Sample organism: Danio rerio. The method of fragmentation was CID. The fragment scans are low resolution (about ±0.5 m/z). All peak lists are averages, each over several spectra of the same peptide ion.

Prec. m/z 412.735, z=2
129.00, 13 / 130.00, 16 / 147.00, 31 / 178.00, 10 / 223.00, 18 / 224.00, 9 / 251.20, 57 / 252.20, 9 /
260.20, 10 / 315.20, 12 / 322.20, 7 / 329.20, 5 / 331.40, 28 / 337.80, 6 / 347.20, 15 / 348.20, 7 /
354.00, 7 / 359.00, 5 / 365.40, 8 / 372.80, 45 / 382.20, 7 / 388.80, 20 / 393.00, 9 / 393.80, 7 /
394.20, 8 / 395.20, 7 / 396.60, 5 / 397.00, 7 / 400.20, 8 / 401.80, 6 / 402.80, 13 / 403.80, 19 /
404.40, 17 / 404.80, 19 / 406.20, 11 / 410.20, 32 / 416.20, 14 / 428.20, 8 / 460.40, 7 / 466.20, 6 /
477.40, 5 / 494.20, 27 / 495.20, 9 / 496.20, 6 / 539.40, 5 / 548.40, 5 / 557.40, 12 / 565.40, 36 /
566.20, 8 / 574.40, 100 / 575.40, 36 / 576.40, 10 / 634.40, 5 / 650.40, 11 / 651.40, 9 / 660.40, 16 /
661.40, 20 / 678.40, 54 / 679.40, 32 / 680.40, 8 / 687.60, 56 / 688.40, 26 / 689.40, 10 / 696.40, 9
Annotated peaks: 147.00 = y1 +K, 260.20 = y2 +L, 331.40 = y3 +A, 460.40 = y4 +E, 574.40 = y5 +N, 687.60 = y6 +L, 251.20 = b2 +HL, 365.40 = b3 +N, 494.20 = b4 +E, 565.40 = b5 +A, 678.40 = b6 +L, 557.40 = y5-NH3, 347.20 = b3-H2O, 477.40 = b4-NH3, 548.40 = b5-NH3, 660.40 = b6-H2O, 661.40 = b6-NH3, 403.80 = prec-H2O++, 495.20 = b4 M+1, 575.40 = y5 M+1, 688.40 = y6 M+1
Rank 1: HLNEALK
Match confidence: 0.99
Mods: none | Monoisotopic mass: 823.4552 Da | Cleavages seen: 6 of 6 | Stretches of unproven order: none